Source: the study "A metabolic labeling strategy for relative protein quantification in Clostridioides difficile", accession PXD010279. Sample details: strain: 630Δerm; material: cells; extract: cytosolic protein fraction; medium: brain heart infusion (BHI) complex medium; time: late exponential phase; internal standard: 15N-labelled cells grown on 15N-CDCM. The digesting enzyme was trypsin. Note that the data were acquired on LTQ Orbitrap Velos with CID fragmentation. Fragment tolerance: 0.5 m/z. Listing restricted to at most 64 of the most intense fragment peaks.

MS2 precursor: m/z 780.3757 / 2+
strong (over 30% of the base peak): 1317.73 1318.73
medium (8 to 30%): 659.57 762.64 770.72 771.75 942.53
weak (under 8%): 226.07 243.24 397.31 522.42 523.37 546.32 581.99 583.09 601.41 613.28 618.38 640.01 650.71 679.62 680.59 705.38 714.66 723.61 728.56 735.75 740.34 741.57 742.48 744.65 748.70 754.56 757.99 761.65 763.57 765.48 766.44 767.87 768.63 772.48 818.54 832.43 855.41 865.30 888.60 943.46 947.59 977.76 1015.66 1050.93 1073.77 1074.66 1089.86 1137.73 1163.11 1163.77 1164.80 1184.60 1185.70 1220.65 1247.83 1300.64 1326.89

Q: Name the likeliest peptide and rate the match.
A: NKPFMSLETDYSK
Certainty: secure

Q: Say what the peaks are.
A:
397.31,y3
613.28,y5
742.48,y6
942.53,y8
1220.65,y10
1317.73,y11
659.57,y11 2+
723.61,y12 2+
243.24,b2
618.38,b5
705.38,b6
818.54,b7
947.59,b8
1163.77,b10
601.41,b5-NH3
771.75,prec-H2O 2+
943.46,y8 M+1
1164.80,b10 M+1
1318.73,y11 M+1

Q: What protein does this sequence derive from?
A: 2-hydroxyacyl-CoA dehydratase (CD630_17490, Q186V7), residues 354 to 366.

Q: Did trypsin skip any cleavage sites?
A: Zero.

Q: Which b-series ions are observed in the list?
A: b2, b5, b6, b7, b8 and b10.

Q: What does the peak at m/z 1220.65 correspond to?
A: That's y10 at m/z 1220.65, in other words the last 10 residues (FMSLETDYSK), charge 1+.